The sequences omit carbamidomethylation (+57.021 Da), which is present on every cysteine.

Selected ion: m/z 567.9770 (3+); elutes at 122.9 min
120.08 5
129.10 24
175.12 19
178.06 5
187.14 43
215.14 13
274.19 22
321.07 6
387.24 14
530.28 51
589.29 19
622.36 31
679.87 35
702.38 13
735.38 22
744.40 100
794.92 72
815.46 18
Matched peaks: 175.12: y1 | 187.14: a2 | 215.14: b2 | 274.19: y2 | 387.24: y6²⁺ | 530.28: y13³⁺ | 622.36: y10²⁺ | 679.87: y11²⁺ | 735.38: y12-H2O²⁺ | 744.40: y12²⁺ | 794.92: y13²⁺
First choice: LTEDNIKDTLREVR
Confidence in the match: almost certain
Modifications: none | Elemental formula: C71H124N22O26 | Precursor error: +2.0 ppm | Explained intensity: 82% | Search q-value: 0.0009 | Neutral mass: 1700.909 Da

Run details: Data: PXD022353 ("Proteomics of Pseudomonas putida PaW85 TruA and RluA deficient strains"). Sample organism: Pseudomonas putida KT2440. The sample: strain: PaW85 (KT2440 isogenic); material: whole cells; genotype: truA deletion; medium: M9 glucose + casamino acids; time: mid-log phase. Digestion was done with trypsin. MS/MS acquired on LTQ Orbitrap XL.